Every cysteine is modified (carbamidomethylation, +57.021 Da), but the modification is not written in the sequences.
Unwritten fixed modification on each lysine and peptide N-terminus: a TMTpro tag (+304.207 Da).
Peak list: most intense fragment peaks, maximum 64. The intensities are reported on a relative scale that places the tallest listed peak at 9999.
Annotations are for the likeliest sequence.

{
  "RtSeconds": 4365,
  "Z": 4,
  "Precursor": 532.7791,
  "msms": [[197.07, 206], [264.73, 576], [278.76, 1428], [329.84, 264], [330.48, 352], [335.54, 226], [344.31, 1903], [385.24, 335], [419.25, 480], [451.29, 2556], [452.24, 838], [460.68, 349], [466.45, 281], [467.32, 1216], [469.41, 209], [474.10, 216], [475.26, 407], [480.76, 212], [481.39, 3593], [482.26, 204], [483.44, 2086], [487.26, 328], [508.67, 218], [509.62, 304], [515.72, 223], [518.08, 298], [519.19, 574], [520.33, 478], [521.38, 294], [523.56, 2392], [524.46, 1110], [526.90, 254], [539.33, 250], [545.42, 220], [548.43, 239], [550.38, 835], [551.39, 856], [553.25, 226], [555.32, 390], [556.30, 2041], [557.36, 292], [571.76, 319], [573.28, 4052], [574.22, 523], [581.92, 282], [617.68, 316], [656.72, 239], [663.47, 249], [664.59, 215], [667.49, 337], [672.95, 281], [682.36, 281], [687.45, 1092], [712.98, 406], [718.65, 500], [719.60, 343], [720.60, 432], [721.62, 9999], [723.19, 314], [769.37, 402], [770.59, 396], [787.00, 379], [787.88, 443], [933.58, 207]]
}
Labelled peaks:
ion	m/z
y4	545.42
y5 +H	682.36
y8++ +AVL	483.44
y11++ +YTD	672.95
y12++ +P	721.62
y12+++	481.39
y13++ +M	787.00
b1 +N	419.25
b2 +H	556.30
b2++	278.76
b3 +M	687.45
b3++	344.31
b7-H2O++	573.28
b2 M+1	557.36
Rank 1: NHMPYTDAVLHEIQR
Conf.: secure
Close rivals: none in contention
Modifications: only the fixed ones | Error: +0.8 ppm | Matched intensity: 54% | Bond coverage: 7 of 14 | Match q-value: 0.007 | From protein: Cytochrome P450 2C70 (Cyp2c70, Q91W64) | Protein's organism: Mus musculus | Order not shown by the fragments: Y5-D7, A8-L10, E12-R15

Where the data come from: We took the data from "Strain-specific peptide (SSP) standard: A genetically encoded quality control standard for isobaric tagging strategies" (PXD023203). Sampled organism(s): Mus musculus. The sample: material: liver; mixed channels: liver from 8 mouse strains (129S1/SvImJ, A/J, C57BL/6J, CAST/EiJ, NOD/ShiLtJ, NZO/HlLtJ, PWK/PhJ, WSB/EiJ). The digesting enzyme was trypsin. Instrument: Orbitrap Eclipse (fragmentation by CID). Low-resolution MS/MS; allow 0.5 m/z on fragment masses.